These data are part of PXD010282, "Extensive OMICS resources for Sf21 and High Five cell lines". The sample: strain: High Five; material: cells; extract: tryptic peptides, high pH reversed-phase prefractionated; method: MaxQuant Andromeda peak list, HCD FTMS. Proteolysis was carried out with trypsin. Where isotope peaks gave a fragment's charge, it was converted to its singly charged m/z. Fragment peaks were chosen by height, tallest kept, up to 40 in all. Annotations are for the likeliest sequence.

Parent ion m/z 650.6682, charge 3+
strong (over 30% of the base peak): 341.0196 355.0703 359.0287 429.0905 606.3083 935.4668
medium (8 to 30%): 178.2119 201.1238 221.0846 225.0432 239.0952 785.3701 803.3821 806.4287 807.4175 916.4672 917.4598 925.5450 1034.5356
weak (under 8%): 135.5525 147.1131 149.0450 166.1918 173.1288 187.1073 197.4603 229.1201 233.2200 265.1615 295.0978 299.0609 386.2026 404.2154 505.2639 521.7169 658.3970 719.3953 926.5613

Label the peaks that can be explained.
147.1131 [y1], 187.1073 [b2], 386.2026 [y3-H2O], 404.2154 [y3], 505.2639 [y4], 606.3083 [y5], 719.3953 [y6], 785.3701 [b8-H2O], 803.3821 [b8], 806.4287 [y7], 916.4672 [b9], 917.4598 [y8-H2O], 935.4668 [y8], 1034.5356 [y9]

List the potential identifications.
1. VSSAESIEIVESLTTQEK (prob. 0.99)

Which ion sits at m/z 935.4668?
Identity of m/z 935.4668: y8 - the last 8 residues (ESLTTQEK), charge 1+.

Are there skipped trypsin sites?
Missed cleavages: none.